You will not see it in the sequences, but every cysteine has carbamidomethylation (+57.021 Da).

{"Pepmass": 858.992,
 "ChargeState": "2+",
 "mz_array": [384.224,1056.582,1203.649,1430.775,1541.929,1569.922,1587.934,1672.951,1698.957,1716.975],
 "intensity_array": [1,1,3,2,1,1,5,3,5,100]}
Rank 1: unassigned
Measured neutral mass: 1715.969 Da

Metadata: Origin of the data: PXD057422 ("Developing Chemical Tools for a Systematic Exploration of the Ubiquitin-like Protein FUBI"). Organism(s): Homo sapiens. Experimental condition: strain: HEK293T; material: cell lysate pulldown; extract: neutravidin affinity pulldown. The protease here was trypsin. The mass spectrometer was Orbitrap Exploris 480. Charge deconvolution was applied to those fragments whose charge was readable.